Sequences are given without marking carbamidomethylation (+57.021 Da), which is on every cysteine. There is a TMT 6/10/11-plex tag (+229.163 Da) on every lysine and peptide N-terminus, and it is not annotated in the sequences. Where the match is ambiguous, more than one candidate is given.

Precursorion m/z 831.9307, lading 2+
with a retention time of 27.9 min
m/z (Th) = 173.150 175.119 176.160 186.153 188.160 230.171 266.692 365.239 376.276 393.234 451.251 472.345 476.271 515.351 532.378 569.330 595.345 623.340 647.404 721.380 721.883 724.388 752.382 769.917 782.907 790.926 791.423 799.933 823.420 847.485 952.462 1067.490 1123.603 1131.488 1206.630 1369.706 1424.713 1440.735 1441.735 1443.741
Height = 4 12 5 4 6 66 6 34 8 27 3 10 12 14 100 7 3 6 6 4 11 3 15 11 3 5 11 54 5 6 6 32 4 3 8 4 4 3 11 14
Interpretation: YM(ox)FEAEDKR 99%
Mods: oxidation on M2
Precursor mass error: -1.2 ppm
Cleavages seen: 6 of 8
Protein match: Titin (Ttn, A2ASS6)
Protein's organism: Mus musculus
Neutral mass: 1661.847 Da
Order not fixed by the main ion series: F3-E4, A5-E6
Peak assignments:
* 175.119 = y1+
* 532.378 = y2+
* 647.404 = y3+
* 847.485 = y5+
* 1123.603 = y7+
* 393.234 = b1+
* 1131.488 = b7+
* 515.351 = y2-NH3+
* 1206.630 = y8-CH4SO+
* 476.271 = b2-CH4SO+
* 623.340 = b3-CH4SO+
* 752.382 = b4-CH4SO+
* 952.462 = b6-CH4SO+
* 1067.490 = b7-CH4SO+
* 365.239 = a1+
* 799.933 = parent-CH4SO++
* 823.420 = parent-NH3++
* 230.171 = intact tag

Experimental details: Sample organism: Mus musculus. Experimental condition: strain: C57BL/6 background; material: tibialis anterior muscle; health: mixed: healthy and Duchenne muscular dystrophy models; time: 16 weeks of age; multiplexed genotypes: wild type, mdx, mdx52 (3 mice each); fraction: IEF fraction 65. Cleaved with trypsin. Instrument used: Q Exactive. Fragmentation used: HCD.